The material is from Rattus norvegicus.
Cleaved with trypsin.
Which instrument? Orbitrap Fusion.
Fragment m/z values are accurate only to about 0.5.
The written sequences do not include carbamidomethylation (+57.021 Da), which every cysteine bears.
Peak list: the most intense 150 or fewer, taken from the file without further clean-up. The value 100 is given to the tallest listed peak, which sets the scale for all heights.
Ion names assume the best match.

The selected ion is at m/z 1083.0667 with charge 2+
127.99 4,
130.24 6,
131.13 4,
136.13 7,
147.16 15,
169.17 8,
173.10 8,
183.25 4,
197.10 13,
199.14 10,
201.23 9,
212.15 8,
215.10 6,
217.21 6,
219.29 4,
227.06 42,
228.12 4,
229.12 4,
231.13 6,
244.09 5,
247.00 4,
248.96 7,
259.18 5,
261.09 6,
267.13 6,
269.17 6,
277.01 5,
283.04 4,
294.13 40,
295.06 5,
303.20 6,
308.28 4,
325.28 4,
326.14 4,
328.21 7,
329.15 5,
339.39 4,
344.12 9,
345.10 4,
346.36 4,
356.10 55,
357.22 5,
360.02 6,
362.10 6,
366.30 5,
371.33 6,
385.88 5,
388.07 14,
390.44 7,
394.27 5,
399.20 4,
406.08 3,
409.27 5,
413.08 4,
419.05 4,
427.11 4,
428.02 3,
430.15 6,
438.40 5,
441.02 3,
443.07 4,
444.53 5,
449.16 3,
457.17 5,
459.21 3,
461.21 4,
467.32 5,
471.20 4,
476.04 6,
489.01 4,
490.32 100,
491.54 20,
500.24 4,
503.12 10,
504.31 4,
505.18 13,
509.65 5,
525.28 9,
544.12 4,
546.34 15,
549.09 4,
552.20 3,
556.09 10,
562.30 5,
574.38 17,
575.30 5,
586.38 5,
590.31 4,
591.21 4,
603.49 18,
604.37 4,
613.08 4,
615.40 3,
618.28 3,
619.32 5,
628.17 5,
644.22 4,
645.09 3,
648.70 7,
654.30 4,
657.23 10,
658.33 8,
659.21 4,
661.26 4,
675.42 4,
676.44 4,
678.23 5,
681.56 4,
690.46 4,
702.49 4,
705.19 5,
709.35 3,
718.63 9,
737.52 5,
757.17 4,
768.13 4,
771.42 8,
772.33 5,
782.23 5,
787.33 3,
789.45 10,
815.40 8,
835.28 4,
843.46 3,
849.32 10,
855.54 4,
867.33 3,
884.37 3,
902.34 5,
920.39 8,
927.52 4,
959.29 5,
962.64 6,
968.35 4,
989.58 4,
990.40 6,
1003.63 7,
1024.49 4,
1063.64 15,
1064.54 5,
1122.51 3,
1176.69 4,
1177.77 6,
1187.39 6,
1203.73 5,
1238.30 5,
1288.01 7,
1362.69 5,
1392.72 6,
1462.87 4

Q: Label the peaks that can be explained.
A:
y1 +K	147.16
y2 +F	294.13
y4 +PV	490.32
y5 +I	603.49
y6 +D	718.63
y7 +M	849.32
y8 +L	962.64
y9 +T	1063.64
y10 +I	1176.69
y13 +ASQ	1462.87
b2 +VT	201.23
b5 +PEE	556.09
b9	989.58
b11 +IT	1203.73
b2-18	183.25
b4-18	409.27
b8-18	843.46
a2	173.10
a6	675.42
y5 iso1	604.37
y9 iso1	1064.54

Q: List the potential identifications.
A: VTPEEFASQITLMDIPVFK (99%)

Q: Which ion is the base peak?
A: The peak at m/z 490.32 is assigned to y4, which represents the last 4 residues (PVFK), charge 1+.

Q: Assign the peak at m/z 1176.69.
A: The identity of the m/z 1176.69 peak is y10: the last 10 residues (ITLMDIPVFK), charge 1+.

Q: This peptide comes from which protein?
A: Ras-specific guanine nucleotide-releasing factor RalGPS1 (Ralgps1, D3ZLR4), residues 49 to 67; it is shared, with other genes numbering 1.

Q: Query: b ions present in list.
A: b2, b5, b9 and b11.